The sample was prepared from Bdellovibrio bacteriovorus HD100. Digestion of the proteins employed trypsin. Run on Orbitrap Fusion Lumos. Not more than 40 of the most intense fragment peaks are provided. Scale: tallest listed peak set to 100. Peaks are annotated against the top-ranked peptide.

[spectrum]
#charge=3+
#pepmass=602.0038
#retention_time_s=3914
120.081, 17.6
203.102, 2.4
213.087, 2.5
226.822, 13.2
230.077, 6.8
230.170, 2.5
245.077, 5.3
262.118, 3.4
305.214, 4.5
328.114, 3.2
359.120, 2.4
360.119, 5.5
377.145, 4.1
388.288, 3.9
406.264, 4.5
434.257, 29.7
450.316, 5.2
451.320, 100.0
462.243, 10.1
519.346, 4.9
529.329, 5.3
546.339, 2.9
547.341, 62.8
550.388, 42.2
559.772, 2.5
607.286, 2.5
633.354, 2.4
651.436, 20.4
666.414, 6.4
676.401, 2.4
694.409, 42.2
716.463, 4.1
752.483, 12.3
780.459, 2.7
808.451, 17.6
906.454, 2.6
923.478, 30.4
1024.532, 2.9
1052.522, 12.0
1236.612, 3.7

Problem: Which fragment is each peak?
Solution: y1+ at 451.32 | y2+ at 550.39 | y3+ at 651.44 | y4+ at 752.48 | b1+ at 434.26 | b2+ at 547.34 | b3+ at 694.41 | b4+ at 808.45 | b5+ at 923.48 | b6+ at 1052.52 | b2-H2O+ at 529.33 | b3-H2O+ at 676.40 | b5-NH3+ at 906.45 | b8-H2O+ at 1236.61 | a1+ at 406.26 | a2+ at 519.35 | a3+ at 666.41 | a4+ at 780.46 | a6+ at 1024.53 | int. TT at 203.10 | int. ND at 230.08 | int. DE at 245.08 | int. FN at 262.12 | int. NDE at 359.12 | int. FND at 377.15 | Imm-F at 120.08 | whole tag at 305.21

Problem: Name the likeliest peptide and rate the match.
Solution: (tmtpro)-ELFNDETTVK(tmtpro) (99%)